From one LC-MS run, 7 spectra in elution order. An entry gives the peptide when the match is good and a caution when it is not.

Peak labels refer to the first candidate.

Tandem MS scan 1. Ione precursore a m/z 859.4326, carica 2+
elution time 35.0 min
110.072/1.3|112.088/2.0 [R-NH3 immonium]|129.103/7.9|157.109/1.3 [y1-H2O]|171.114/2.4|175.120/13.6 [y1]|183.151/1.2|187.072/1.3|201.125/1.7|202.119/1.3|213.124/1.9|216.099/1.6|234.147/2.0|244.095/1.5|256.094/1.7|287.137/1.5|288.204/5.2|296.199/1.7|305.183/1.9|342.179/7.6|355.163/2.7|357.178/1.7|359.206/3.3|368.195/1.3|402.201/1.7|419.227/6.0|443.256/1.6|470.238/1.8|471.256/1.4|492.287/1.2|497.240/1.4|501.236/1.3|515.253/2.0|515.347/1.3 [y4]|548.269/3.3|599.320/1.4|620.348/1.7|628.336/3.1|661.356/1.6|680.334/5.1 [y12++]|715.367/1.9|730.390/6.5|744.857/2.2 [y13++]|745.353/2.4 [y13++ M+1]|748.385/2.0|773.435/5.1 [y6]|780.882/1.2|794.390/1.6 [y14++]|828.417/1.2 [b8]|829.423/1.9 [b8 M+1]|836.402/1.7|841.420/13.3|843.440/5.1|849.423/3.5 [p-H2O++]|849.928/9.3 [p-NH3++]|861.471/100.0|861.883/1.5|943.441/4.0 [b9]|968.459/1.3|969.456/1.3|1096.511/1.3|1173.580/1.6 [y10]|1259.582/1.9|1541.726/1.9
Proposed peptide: KVEGEGEVDEEAIRR isolated at M+2 (confidence 90%)
Modified residues: none
Chemical formula: C70H118N22O28
Theoretical neutral mass: 1714.8486 Da

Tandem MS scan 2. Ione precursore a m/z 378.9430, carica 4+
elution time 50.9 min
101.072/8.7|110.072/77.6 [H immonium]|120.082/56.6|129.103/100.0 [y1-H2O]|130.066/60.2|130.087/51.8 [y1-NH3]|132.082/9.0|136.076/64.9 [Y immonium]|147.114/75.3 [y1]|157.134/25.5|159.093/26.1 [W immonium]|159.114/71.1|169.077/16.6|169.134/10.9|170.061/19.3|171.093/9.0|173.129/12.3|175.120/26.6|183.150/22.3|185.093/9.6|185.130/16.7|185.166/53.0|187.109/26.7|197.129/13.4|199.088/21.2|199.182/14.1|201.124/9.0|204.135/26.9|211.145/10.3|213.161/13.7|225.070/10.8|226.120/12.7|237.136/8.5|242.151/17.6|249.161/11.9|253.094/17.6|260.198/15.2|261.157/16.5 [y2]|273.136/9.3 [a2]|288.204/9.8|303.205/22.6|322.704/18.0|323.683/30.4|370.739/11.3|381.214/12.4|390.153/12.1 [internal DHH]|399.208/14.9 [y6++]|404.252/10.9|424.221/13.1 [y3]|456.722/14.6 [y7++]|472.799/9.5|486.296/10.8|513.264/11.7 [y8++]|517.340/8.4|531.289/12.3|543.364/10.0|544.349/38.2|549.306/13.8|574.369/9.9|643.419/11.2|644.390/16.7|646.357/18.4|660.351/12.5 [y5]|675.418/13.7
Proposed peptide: NWSVIDHHVYNK isolated at M+1 (confidence 99%)
Modified residues: none
Chemical formula: C69H98N20O19
Theoretical neutral mass: 1510.7317 Da

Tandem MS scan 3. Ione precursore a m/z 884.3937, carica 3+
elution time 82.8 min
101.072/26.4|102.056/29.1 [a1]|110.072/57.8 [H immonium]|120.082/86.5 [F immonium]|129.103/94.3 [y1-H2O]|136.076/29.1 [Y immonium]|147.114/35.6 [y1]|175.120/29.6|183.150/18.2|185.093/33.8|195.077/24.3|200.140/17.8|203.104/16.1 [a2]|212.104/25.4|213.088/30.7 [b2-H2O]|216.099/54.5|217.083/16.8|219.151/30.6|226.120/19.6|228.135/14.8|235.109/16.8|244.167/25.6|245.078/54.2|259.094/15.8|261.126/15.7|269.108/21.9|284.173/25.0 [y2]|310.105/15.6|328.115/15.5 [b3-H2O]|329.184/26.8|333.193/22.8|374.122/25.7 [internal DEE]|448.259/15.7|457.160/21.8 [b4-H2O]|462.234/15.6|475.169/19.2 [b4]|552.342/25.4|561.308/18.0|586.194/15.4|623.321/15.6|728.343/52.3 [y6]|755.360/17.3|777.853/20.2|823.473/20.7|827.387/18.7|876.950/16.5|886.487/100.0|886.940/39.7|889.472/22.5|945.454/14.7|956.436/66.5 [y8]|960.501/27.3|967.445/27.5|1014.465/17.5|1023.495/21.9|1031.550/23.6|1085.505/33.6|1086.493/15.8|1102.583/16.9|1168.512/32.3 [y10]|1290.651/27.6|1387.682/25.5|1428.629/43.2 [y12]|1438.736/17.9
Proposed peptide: ETDEEIDFNKPYPDPMPESMHK isolated at M+2 (confidence 90%)
Modified residues: none
Chemical formula: C115H169N27O41S2
Theoretical neutral mass: 2648.1411 Da

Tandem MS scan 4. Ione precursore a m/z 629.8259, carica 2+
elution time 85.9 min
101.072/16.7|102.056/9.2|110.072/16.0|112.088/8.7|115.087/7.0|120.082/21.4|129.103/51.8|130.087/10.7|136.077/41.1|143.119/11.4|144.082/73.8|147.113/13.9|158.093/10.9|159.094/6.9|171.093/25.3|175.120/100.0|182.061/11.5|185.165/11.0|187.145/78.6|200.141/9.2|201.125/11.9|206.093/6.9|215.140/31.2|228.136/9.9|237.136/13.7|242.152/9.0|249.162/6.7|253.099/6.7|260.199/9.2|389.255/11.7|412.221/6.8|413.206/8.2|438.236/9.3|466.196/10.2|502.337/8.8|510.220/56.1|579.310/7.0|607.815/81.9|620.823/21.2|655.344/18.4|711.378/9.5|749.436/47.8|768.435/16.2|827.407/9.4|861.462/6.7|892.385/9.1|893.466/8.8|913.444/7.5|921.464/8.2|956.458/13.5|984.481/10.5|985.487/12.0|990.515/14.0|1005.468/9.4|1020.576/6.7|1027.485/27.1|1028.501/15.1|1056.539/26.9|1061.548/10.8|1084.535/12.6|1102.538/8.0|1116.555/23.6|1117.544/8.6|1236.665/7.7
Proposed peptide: none found

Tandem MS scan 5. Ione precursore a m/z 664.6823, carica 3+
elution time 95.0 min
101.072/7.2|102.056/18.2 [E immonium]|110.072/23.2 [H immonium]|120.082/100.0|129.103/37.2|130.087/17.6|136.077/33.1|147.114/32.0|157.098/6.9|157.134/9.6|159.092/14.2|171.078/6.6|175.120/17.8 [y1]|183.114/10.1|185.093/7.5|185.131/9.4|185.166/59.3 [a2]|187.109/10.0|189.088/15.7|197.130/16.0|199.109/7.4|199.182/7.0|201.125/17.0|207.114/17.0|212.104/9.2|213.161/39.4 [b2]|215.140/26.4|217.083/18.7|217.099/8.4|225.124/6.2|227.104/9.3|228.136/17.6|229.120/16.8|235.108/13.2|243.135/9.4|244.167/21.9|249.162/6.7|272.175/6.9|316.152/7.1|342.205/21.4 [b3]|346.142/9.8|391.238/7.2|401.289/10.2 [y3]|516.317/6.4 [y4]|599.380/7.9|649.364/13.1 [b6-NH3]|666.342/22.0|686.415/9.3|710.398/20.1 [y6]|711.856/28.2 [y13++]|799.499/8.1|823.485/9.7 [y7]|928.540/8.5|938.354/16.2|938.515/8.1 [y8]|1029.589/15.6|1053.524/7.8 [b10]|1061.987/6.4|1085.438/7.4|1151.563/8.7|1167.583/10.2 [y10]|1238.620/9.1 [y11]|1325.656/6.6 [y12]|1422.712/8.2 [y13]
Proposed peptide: IVEINPSANDDIGHDLLR isolated at M+1 (confidence 99%)
Modified residues: none
Chemical formula: C85H139N25O30
Theoretical neutral mass: 1990.0120 Da

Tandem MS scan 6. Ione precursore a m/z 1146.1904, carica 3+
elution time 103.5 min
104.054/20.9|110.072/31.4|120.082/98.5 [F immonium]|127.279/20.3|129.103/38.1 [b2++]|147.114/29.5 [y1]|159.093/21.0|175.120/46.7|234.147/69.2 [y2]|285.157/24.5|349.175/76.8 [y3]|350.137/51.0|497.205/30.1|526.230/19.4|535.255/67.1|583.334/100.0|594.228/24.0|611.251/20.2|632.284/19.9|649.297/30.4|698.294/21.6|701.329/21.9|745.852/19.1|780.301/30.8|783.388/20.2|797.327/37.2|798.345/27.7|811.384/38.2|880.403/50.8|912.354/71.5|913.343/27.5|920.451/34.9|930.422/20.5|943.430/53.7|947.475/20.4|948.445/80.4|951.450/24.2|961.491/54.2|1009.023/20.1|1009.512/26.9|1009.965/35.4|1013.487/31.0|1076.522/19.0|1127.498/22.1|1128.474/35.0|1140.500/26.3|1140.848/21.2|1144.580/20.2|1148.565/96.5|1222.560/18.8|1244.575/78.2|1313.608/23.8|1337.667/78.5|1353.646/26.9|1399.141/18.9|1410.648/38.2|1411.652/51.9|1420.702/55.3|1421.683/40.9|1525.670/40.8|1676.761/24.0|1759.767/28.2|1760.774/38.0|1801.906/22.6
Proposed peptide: KKSKPNPQAFPSLELSDNEGNNDDDDDDDSK isolated at M+2 (confidence 50%)

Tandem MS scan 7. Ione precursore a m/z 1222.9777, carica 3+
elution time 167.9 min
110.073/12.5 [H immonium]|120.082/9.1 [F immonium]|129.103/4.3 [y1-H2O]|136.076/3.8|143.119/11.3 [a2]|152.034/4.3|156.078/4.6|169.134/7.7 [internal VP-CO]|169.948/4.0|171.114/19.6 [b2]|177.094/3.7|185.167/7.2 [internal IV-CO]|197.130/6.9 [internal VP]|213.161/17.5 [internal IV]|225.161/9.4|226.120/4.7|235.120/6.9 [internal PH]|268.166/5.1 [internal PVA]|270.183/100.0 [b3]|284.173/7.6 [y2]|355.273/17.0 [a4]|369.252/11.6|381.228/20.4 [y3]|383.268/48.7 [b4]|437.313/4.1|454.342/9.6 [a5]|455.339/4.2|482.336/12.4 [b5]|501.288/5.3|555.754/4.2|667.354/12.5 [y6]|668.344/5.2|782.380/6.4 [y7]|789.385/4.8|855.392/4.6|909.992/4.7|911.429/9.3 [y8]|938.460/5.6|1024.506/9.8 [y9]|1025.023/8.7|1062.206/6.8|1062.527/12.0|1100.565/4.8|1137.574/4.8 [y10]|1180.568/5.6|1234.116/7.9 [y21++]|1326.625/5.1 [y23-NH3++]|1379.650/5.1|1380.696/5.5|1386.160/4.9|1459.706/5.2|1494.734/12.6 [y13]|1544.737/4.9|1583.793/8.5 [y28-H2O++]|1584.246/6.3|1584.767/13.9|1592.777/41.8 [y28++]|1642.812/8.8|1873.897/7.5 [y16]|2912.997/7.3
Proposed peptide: GIVLVPVAFTSDHIETLHELDIEILEDATNPHK isolated at M+1 (confidence 90%)
Modified residues: none
Chemical formula: C165H261N41O53
Theoretical neutral mass: 3664.8988 Da

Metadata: The biological source of the sample is Candida albicans. The study examines how loss of the main mitochondrial RNA-degrading complex (mtEXO) changes the mitochondrial proteome of Candida albicans. Proteins from mitochondria isolated from mutant and control strains were compared by LC-MS/MS. The sample: material: isolated mitochondria; extract: FASP trypsin digest. Protease: trypsin. Fragmentation: HCD; instrument: LTQ Orbitrap Elite.